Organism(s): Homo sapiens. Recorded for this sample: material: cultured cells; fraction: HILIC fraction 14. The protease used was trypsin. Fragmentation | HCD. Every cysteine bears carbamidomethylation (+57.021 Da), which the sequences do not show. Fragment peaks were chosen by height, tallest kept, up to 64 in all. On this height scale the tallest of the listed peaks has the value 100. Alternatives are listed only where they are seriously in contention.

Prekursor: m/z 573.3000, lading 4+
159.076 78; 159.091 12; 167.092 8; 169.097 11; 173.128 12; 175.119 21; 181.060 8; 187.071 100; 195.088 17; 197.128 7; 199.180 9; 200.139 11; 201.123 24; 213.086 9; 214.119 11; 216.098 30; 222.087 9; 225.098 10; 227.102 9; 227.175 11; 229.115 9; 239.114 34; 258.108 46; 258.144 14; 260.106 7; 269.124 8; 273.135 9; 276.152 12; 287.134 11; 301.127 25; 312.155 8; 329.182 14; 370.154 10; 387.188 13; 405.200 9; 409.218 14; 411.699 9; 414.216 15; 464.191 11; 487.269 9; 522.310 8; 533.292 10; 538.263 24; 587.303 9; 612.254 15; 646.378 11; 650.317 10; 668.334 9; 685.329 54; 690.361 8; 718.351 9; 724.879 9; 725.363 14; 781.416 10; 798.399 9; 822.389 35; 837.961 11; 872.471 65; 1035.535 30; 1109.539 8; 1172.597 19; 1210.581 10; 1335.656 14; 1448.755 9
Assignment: GEAAASQLILYHYPELKEEK via the M+1 peak - probable, 90%
Elemental formula: C104H161N25O33
Calculated mass: 2288.1689 Da
Bonds covered: 13 of 19
Protein: ATP synthase mitochondrial F1 complex assembly factor 1 (ATPAF1, Q5TC12)
Residues: 231-250
Annotated peaks: b2 = 187.071, a2 = 159.076, y7 = 872.471, b3 = 258.108, y8 = 1035.535, SQ internal = 216.098, YH internal = 301.127, y9 = 1172.597, LYH internal = 414.216, y10 = 1335.656, y2-H2O = 258.144, SQL internal = 329.182, y3-H2O = 387.188, y2 = 276.152, AAA internal = 214.119, y5 = 646.378, y13 2+ = 837.961, LI internal = 227.175, YHY internal = 464.191, ASQ internal = 287.134, y12 2+ = 781.416, y4 = 533.292, YH-CO internal = 273.135, LI-CO internal = 199.180, PE internal = 227.102, y10 2+ = 668.334, y11 2+ = 724.879, y11 = 1448.755, y3 = 405.200, ASQ-H2O internal = 269.124